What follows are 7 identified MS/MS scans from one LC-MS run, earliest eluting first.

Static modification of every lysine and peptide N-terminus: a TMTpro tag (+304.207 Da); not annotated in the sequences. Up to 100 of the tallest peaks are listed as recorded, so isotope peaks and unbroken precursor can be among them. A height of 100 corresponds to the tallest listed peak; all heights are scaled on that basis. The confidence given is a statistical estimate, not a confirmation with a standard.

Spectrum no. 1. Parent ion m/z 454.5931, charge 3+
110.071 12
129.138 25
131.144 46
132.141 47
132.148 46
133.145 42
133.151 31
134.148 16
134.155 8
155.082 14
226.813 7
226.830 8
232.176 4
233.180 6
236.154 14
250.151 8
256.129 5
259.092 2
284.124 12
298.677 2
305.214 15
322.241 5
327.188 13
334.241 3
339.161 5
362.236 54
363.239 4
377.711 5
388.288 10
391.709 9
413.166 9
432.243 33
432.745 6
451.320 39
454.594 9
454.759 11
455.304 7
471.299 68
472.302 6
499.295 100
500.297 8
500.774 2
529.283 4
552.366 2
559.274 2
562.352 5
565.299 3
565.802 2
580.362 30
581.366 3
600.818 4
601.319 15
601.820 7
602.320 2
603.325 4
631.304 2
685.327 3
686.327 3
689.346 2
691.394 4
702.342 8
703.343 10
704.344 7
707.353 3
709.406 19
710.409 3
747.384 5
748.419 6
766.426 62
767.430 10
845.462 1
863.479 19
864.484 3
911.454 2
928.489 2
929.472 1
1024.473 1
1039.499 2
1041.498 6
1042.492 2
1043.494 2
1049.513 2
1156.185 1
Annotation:
- 451.320: y1
- 580.362: y2
- 709.406: y3
- 766.426: y4
- 863.479: y5
- 432.243: y5^2
- 500.774: y6^2
- 362.236: b1
- 499.295: b2
- 250.151: b2^2
- 298.677: b3^2
- 327.188: b4^2
- 391.709: b5^2
- 911.454: b6
- 562.352: y2-H2O
- 691.394: y3-H2O
- 748.419: y4-H2O
- 845.462: y5-H2O
- 334.241: a1
- 471.299: a2
- 454.594: parent^3
- 155.082: internal PG
- 259.092: internal EE
- 284.124: internal PGE
- 413.166: internal PGEE
- 110.071: Imm-H
- 305.214: tag ion
- 129.138: tag reporter
- 131.144: tag reporter
- 132.141: tag reporter
- 132.148: tag reporter
- 133.145: tag reporter
- 133.151: tag reporter
- 134.148: tag reporter
- 134.155: tag reporter
- 363.239: b1 iso1
- 432.745: y5^2 iso1
- 472.302: a2 iso1
- 500.297: b2 iso1
- 581.366: y2 iso1
- 710.409: y3 iso1
- 767.430: y4 iso1
- 864.484: y5 iso1
Sequence: GHPGEEK
ID confidence: 0.99
Elemental formula: C47[13C]14H98N12[15N]4O18
Monoisotopic mass: 1360.7596 Da
Precursor mass error: -1.6 ppm
Cleavages seen: 6 of 6
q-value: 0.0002
Precursor neutral mass: 1360.757 Da
Order not fixed by the main ion series: none

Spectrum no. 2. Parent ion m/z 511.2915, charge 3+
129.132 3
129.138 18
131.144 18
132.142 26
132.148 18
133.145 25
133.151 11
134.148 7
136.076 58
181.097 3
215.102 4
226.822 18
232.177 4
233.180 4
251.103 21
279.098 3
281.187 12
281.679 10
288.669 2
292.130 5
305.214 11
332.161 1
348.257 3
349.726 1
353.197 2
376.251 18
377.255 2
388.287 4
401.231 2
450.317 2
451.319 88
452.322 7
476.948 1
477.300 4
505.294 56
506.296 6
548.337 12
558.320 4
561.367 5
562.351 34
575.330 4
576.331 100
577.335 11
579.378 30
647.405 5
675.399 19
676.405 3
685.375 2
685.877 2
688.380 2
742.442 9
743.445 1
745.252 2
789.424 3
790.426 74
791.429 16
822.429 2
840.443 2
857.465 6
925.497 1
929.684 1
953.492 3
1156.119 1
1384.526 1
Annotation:
- 451.319: y1
- 579.378: y2
- 742.442: y3
- 857.465: y4
- 376.251: b1
- 505.294: b2
- 576.331: b3
- 675.399: b4
- 790.426: b5
- 953.492: b6
- 561.367: y2-H2O
- 562.351: y2-NH3
- 281.679: y2-NH3^2
- 840.443: y4-NH3
- 558.320: b3-H2O
- 348.257: a1
- 477.300: a2
- 548.337: a3
- 647.405: a4
- 925.497: a6
- 215.102: internal VD
- 251.103: internal DY-CO
- 279.098: internal DY
- 292.130: internal YQ
- 136.076: Imm-Y
- 305.214: tag ion
- 129.132: tag reporter
- 129.138: tag reporter
- 131.144: tag reporter
- 132.142: tag reporter
- 132.148: tag reporter
- 133.145: tag reporter
- 133.151: tag reporter
- 134.148: tag reporter
- 377.255: b1 iso1
- 452.322: y1 iso1
- 506.296: b2 iso1
- 577.335: b3 iso1
- 676.405: b4 iso1
- 743.445: y3 iso1
- 791.429: b5 iso1
Sequence: AEAVDYQK
ID confidence: 0.99
Elemental formula: C56[13C]14H112N12[15N]4O21
Monoisotopic mass: 1530.8539 Da
Precursor mass error: -0.8 ppm
Cleavages seen: 7 of 7
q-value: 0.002
Precursor neutral mass: 1530.853 Da
Order not fixed by the main ion series: none

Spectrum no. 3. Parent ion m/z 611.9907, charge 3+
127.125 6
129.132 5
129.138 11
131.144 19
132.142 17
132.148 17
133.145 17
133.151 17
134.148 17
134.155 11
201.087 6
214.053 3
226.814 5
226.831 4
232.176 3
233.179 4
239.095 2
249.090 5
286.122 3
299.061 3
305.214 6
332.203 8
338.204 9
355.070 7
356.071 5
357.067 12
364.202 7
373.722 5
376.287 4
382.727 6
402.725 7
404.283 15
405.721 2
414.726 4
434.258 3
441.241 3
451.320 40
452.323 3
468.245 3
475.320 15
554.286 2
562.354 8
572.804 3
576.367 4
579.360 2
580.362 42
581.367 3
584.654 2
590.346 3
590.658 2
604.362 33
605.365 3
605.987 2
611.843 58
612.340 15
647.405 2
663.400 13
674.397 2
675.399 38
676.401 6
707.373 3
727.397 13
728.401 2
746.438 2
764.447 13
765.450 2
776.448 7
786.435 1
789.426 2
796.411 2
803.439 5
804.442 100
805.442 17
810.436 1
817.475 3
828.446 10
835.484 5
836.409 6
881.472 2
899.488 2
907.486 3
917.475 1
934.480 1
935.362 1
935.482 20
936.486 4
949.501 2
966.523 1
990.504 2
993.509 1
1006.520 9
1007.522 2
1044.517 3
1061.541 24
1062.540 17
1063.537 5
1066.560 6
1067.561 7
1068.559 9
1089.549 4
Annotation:
- 451.320: y1
- 580.362: y2
- 727.397: y3
- 364.202: y3^2
- 828.446: y4
- 414.726: y4^2
- 899.488: y5
- 404.283: b1
- 475.320: b2
- 604.362: b3
- 675.399: b4
- 804.442: b5
- 935.482: b6
- 1006.520: b7
- 562.354: y2-H2O
- 663.400: y3-CH4SO
- 332.203: y3-CH4SO^2
- 764.447: y4-CH4SO
- 810.436: y4-H2O
- 382.727: y4-CH4SO^2
- 405.721: y4-H2O^2
- 835.484: y5-CH4SO
- 881.472: y5-H2O
- 441.241: y5-H2O^2
- 966.523: y6-CH4SO
- 786.435: b5-H2O
- 917.475: b6-H2O
- 1089.549: b8-H2O
- 376.287: a1
- 576.367: a3
- 647.405: a4
- 776.448: a5
- 907.486: a6
- 590.658: parent-CH4SO^3
- 605.987: parent-H2O^3
- 201.087: internal AE
- 249.090: internal TM[Oxidation]
- 305.214: tag ion
- 127.125: tag reporter
- 129.132: tag reporter
- 129.138: tag reporter
- 131.144: tag reporter
- 132.142: tag reporter
- 132.148: tag reporter
- 133.145: tag reporter
- 133.151: tag reporter
- 134.148: tag reporter
- 134.155: tag reporter
- 452.323: y1 iso1
- 581.367: y2 iso1
- 605.365: b3 iso1
- 676.401: b4 iso1
- 728.401: y3 iso1
- 765.450: y4-CH4SO iso1
- 805.442: b5 iso1
- 936.486: b6 iso1
- 1007.522: b7 iso1
Sequence: VAEAEMATM[Oxidation]EK
ID confidence: 0.99
Elemental formula: C65[13C]14H134N14[15N]4O26S2
Monoisotopic mass: 1832.9509 Da
Precursor mass error: -0.4 ppm
Cleavages seen: 10 of 10
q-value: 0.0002
Precursor neutral mass: 1832.950 Da
Order not fixed by the main ion series: none
Probable second peptide in the scan: EMAAEIVR, charge 2, m/z 611.84; its peaks: b4 707.373, y7 789.426, b5 836.409, b6 949.501

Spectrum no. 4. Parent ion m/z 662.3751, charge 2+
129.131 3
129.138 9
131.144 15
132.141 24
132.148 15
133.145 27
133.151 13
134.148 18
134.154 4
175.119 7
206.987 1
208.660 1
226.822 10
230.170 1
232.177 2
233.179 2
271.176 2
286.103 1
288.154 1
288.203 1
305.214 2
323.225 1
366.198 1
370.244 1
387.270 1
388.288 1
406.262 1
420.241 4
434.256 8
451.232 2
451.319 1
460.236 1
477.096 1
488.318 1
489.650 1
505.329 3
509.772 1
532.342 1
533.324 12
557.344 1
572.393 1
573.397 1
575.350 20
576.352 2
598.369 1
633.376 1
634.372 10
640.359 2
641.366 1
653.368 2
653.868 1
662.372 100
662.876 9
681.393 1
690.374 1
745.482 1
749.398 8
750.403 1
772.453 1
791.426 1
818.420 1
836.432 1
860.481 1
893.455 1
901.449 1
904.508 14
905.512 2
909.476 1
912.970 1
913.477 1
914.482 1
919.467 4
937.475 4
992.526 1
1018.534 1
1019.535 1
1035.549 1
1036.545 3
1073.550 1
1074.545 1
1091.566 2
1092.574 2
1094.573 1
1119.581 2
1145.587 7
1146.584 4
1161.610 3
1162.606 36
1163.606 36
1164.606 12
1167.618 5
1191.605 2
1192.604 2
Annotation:
- 175.119: y1
- 288.203: y2
- 387.270: y3
- 488.318: y4
- 575.350: y5
- 690.374: y6
- 791.426: y7
- 904.508: y8
- 420.241: b1
- 533.324: b2
- 634.372: b3
- 749.398: b4
- 836.432: b5
- 937.475: b6
- 1036.545: b7
- 271.176: y2-NH3
- 370.244: y3-NH3
- 557.344: y5-H2O
- 818.420: b5-H2O
- 919.467: b6-H2O
- 1018.534: b7-H2O
- 505.329: a2
- 909.476: a6
- 653.368: parent-H2O^2
- 662.372: parent^2
- 288.154: internal STV
- 305.214: tag ion
- 129.131: tag reporter
- 129.138: tag reporter
- 131.144: tag reporter
- 132.141: tag reporter
- 132.148: tag reporter
- 133.145: tag reporter
- 133.151: tag reporter
- 134.148: tag reporter
- 134.154: tag reporter
- 576.352: y5 iso1
- 653.868: parent-H2O^2 iso1
- 662.876: parent^2 iso1
- 750.403: b4 iso1
- 905.512: y8 iso1
- 1019.535: b7-H2O iso1
Sequence: DLTDSTVLR
ID confidence: 0.99
Elemental formula: C50[13C]7H99N13[15N]2O20
Monoisotopic mass: 1322.7366 Da
Precursor mass error: -0.7 ppm
Cleavages seen: 8 of 8
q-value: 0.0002
Precursor neutral mass: 1322.736 Da
Order not fixed by the main ion series: none

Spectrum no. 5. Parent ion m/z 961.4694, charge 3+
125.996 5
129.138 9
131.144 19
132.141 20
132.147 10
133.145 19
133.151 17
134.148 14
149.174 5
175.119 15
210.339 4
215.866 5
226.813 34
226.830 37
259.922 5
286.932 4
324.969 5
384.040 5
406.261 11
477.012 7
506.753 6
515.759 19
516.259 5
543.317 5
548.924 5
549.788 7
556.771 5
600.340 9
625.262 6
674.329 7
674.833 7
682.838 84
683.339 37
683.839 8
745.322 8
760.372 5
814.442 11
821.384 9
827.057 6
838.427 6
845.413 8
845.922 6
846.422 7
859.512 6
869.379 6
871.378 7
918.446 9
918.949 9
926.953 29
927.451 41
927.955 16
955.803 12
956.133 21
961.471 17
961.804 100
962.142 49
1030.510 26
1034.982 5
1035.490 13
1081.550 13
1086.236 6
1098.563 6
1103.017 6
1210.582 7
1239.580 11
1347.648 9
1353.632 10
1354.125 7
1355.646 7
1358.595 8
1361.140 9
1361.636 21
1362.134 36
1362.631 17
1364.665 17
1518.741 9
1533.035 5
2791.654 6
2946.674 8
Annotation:
- 175.119: y1
- 1098.563: y9
- 549.788: y9^2
- 1364.665: y11
- 682.838: y11^2
- 845.413: y14^2
- 926.953: y15^2
- 1034.982: y17^2
- 406.261: b1
- 543.317: b2
- 600.340: b3
- 814.442: b5
- 1030.510: b7
- 515.759: b7^2
- 1518.741: b11
- 821.384: y7-NH3
- 1081.550: y9-NH3
- 1210.582: y10-NH3
- 1347.648: y11-NH3
- 674.329: y11-NH3^2
- 918.446: y15-NH3^2
- 506.753: b7-H2O^2
- 955.803: parent-NH3^3
- 961.471: parent^3
- 129.138: tag reporter
- 131.144: tag reporter
- 132.141: tag reporter
- 132.147: tag reporter
- 133.145: tag reporter
- 133.151: tag reporter
- 134.148: tag reporter
- 516.259: b7^2 iso1
- 674.833: y11-NH3^2 iso1
- 683.339: y11^2 iso1
- 683.839: y11^2 iso2
- 845.922: y14^2 iso1
- 846.422: y14^2 iso2
- 918.949: y15-NH3^2 iso1
- 927.451: y15^2 iso1
- 927.955: y15^2 iso2
- 956.133: parent-NH3^3 iso1
- 1035.490: y17^2 iso1
Sequence: THGVDTDYPLDHEFITGGEYRR
ID confidence: 0.90
Elemental formula: C121[13C]7H189N33[15N]2O41
Monoisotopic mass: 2881.3956 Da
Precursor mass error: -3.2 ppm
Cleavages seen: 9 of 21
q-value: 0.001
Precursor neutral mass: 2881.386 Da
Order not fixed by the main ion series: V4-D5, T6-D7, P9-D11, H12-E13, F14-R21

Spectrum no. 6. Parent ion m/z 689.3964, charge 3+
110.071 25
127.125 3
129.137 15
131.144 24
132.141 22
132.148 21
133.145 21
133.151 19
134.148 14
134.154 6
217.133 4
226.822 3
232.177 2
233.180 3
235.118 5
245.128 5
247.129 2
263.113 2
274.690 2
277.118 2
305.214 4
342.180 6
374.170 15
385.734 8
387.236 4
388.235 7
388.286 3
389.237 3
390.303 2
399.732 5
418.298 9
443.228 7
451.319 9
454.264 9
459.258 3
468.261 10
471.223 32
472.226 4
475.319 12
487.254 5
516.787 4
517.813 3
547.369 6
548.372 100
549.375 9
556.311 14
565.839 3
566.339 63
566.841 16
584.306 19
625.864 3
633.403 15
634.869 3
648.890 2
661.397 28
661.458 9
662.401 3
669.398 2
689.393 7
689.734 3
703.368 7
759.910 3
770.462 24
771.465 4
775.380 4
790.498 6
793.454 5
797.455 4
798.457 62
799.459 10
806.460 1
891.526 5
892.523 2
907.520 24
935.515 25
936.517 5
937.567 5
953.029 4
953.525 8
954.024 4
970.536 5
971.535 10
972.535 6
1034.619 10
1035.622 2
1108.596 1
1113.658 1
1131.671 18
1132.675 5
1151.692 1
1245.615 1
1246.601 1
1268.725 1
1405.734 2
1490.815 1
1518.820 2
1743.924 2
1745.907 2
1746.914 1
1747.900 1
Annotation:
- 451.319: y1
- 548.372: y2
- 274.690: y2^2
- 661.458: y3
- 790.498: y4
- 937.567: y5
- 1034.619: y6
- 517.813: y6^2
- 1131.671: y7
- 566.339: y7^2
- 1268.725: y8
- 634.869: y8^2
- 418.298: b1
- 475.319: b2
- 661.397: b3
- 798.457: b4
- 399.732: b4^2
- 935.515: b5
- 468.261: b5^2
- 516.787: b6^2
- 1405.734: b9
- 703.368: b9^2
- 1518.820: b10
- 759.910: b10^2
- 387.236: y4-NH3^2
- 1113.658: y7-H2O
- 625.864: y8-H2O^2
- 459.258: b5-H2O^2
- 556.311: b7-H2O^2
- 390.303: a1
- 633.403: a3
- 770.462: a4
- 907.520: a5
- 1490.815: a10
- 689.393: parent^3
- 217.133: internal PF-CO
- 235.118: internal HP
- 245.128: internal PF
- 277.118: internal FE
- 342.180: internal PPF
- 374.170: internal PFE
- 471.223: internal PPFE
- 487.254: internal PFEI
- 584.306: internal PPFEI
- 110.071: Imm-H
- 305.214: tag ion
- 127.125: tag reporter
- 129.137: tag reporter
- 131.144: tag reporter
- 132.141: tag reporter
- 132.148: tag reporter
- 133.145: tag reporter
- 133.151: tag reporter
- 134.148: tag reporter
- 134.154: tag reporter
- 472.226: internal PPFE iso1
- 549.375: y2 iso1
- 566.841: y7^2 iso1
- 662.401: b3 iso1
- 689.734: parent^3 iso1
- 771.465: a4 iso1
- 799.459: b4 iso1
- 936.517: b5 iso1
- 1035.622: y6 iso1
- 1132.675: y7 iso1
Sequence: LGWHHPPFEIPK
ID confidence: 0.99
Elemental formula: C88[13C]14H150N20[15N]4O21
Monoisotopic mass: 2065.1758 Da
Precursor mass error: -4.1 ppm
Cleavages seen: 11 of 11
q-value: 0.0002
Precursor neutral mass: 2065.167 Da
Order not fixed by the main ion series: none

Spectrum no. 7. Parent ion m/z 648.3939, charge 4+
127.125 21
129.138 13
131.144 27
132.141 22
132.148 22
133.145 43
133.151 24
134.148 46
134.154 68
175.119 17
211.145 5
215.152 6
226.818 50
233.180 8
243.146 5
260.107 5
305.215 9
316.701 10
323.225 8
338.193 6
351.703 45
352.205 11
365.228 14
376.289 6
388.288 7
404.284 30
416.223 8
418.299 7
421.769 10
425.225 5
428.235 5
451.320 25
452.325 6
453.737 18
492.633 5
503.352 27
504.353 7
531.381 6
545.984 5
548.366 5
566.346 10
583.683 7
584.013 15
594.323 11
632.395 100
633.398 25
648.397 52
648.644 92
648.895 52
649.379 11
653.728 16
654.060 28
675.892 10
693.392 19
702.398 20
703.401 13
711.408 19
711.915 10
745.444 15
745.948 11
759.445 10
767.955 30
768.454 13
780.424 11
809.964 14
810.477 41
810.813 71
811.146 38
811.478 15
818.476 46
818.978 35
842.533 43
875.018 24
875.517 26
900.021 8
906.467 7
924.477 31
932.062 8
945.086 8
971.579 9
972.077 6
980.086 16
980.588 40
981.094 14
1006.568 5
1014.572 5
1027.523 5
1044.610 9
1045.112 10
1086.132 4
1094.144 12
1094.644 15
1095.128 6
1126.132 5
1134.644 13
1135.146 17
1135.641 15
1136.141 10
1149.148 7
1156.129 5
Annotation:
- 175.119: y1
- 702.398: y6
- 351.703: y6^2
- 675.892: y9^2
- 711.408: y10^2
- 767.955: y11^2
- 818.476: y12^2
- 545.984: y12^3
- 875.018: y13^2
- 583.683: y13^3
- 980.086: y15^2
- 653.728: y15^3
- 1044.610: y16^2
- 1094.144: y17^2
- 404.284: b1
- 503.352: b2
- 632.395: b3
- 842.533: b5
- 945.086: b12^2
- 428.235: y3-NH3
- 759.445: y11-NH3^2
- 809.964: y12-NH3^2
- 971.579: y15-NH3^2
- 376.289: a1
- 648.397: parent^4
- 211.145: internal PL
- 305.215: tag ion
- 127.125: tag reporter
- 129.138: tag reporter
- 131.144: tag reporter
- 132.141: tag reporter
- 132.148: tag reporter
- 133.145: tag reporter
- 133.151: tag reporter
- 134.148: tag reporter
- 134.154: tag reporter
- 352.205: y6^2 iso1
- 504.353: b2 iso1
- 633.398: b3 iso1
- 648.644: parent^4 iso1
- 648.895: parent^4 iso2
- 654.060: y15^3 iso1
- 703.401: y6 iso1
- 711.915: y10^2 iso1
- 768.454: y11^2 iso1
- 818.978: y12^2 iso1
- 875.517: y13^2 iso1
- 972.077: y15-NH3^2 iso1
- 1045.112: y16^2 iso1
- 1094.644: y17^2 iso1
Sequence: VVEPLITLAKTDSVANRR
ID confidence: 0.99
Elemental formula: C102[13C]14H202N28[15N]4O33
Monoisotopic mass: 2589.5463 Da
Precursor mass error: +0.1 ppm
Cleavages seen: 10 of 17
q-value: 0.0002
Precursor neutral mass: 2589.546 Da
Order not fixed by the main ion series: P4-L5, K10-D12, S13-R17

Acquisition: The digestion used trypsin. Mass spectrometer used: Orbitrap Fusion Lumos.